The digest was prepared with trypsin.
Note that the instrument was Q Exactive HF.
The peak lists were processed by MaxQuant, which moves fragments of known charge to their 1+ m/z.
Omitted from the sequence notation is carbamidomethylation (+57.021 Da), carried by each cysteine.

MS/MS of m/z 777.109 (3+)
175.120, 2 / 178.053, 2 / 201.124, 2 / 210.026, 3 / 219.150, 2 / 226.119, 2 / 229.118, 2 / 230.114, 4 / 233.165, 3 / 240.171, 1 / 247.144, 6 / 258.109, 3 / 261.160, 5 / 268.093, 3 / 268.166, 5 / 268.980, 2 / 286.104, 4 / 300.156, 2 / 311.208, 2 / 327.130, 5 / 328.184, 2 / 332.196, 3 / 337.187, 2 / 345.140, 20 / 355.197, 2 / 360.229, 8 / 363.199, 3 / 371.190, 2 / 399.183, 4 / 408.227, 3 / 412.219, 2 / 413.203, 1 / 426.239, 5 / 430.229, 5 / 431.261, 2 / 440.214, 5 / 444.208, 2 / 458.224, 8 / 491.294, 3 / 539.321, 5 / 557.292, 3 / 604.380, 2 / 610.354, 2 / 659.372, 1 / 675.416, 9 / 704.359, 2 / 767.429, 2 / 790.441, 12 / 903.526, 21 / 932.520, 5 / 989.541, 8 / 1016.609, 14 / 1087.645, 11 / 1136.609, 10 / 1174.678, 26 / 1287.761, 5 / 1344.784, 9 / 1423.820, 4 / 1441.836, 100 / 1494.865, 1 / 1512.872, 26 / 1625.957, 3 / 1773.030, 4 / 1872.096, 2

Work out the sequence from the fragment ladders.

With m/z 777.109 and charge 3+, the precursor has a neutral mass of 2328.305 Da.

y series | from C-terminus | start H2O + H+ (19.018):
y1 175.120: +156.102 = R
y3 363.199: +188.079 = a gap (could be G + M, or S + T, in either order)
y4 491.294: +128.095 = K
y5 604.380: +113.086 = L/I
y6 675.416: +71.036 = A
y7 790.441: +115.025 = D
y8 903.526: +113.085 = L/I
y9 1016.609: +113.083 = L/I
y10 1087.645: +71.036 = A
y11 1174.678: +87.033 = S
y12 1287.761: +113.083 = L/I
y13 1344.784: +57.023 = G
y14 1441.836: +97.052 = P
y15 1512.872: +71.036 = A
y16 1625.957: +113.085 = L/I
y17 1773.030: +147.073 = F
y18 1872.096: +99.066 = V
Last y ion to whole peptide (MH+): 457.22 = unidentified residues

b series | from N-terminus | start H+ (1.007):
b ion 230.114: +229.107 = a gap (could be Q + T, in either order)
b ion 345.140: +115.026 = D
b ion 458.224: +113.084 = L/I
b ion 557.292: +99.068 = V
b ion 704.359: +147.067 = F

Reading, N- to C-terminus: [gap 229.107]DLVFLAPGLSALLDALK[gap 188.079]R (unresolved stretches are given as masses). Read L as L or I.

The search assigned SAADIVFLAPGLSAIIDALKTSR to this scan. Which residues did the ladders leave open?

229.107 Da is SAA, whose residues add up to 229.106.
188.079 Da is TS, whose residues add up to 188.080.
Whole peptide: calculated 2328.305 Da, measured 2328.305.

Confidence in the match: 99%
Peaks accounted for: 175.12 y(1) +R, 363.20 y(3) +TS, 491.29 y(4) +K, 604.38 y(5) +L, 675.42 y(6) +A, 790.44 y(7) +D, 903.53 y(8) +I, 1016.61 y(9) +I, 1087.65 y(10) +A, 1174.68 y(11) +S, 1287.76 y(12) +L, 1344.78 y(13) +G, 1441.84 y(14) +P, 1512.87 y(15) +A, 1625.96 y(16) +L, 1773.03 y(17) +F, 1872.10 y(18) +V, 230.11 b(3) +SAA, 345.14 b(4) +D, 458.22 b(5) +I, 557.29 b(6) +V, 704.36 b(7) +F, 1423.82 y(14)-H2O, 1494.87 y(15)-H2O, 327.13 b(4)-H2O, 440.21 b(5)-H2O, 430.23 a(5), 201.12 internal LS, 219.15 internal VF-CO, 226.12 internal APG, 229.12 internal DI, 233.17 internal FL-CO, 247.14 internal VF, 258.11 internal AAD, 261.16 internal FL, 268.17 internal PGL, 300.16 internal ADI, 328.18 internal DIV, 332.20 internal FLA, 355.20 internal PGLS, 360.23 internal IVF, 371.19 internal AADI, 539.32 internal PGLSAI